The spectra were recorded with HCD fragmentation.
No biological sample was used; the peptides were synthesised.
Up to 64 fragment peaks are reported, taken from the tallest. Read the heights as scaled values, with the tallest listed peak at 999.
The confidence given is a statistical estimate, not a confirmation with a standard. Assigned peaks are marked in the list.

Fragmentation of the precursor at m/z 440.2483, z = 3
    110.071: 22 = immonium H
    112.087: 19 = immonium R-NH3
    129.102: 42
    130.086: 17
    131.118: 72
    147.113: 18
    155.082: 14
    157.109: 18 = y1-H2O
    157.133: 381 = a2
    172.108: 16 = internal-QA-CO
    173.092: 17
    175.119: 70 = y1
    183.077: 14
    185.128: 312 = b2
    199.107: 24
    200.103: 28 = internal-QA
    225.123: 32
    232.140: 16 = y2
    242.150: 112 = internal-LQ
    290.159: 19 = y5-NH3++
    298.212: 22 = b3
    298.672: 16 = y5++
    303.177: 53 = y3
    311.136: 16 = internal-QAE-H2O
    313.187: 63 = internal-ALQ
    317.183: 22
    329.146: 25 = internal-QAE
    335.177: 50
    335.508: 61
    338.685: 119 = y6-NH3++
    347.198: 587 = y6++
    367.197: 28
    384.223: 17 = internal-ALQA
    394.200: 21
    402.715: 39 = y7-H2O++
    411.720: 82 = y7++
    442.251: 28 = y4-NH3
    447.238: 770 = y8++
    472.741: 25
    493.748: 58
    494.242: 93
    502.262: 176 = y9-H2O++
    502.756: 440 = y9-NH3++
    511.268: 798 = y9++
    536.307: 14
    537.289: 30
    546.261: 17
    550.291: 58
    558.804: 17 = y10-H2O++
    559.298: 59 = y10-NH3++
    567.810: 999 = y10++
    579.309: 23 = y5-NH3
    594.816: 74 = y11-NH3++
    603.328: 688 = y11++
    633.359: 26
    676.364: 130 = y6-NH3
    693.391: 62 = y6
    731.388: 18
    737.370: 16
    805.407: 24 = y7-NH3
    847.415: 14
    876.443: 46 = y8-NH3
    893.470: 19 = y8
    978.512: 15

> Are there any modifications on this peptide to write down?
No reportable modification.

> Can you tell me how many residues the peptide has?
Residues: 12.

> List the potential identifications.
LALQAEPHRAGR
Estimated confidence: 0.99
Alternatives: -

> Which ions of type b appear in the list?
b2 and b3.

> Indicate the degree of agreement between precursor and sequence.
The calculated m/z is 440.2495, so the error is -2.6 ppm.

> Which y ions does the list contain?
y1, y2, y3, y5, y6, y7, y8, y9, y10 and y11.

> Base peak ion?
Assignment for m/z 567.810: y10++, i.e. the last 10 residues (LQAEPHRAGR), charge 2+.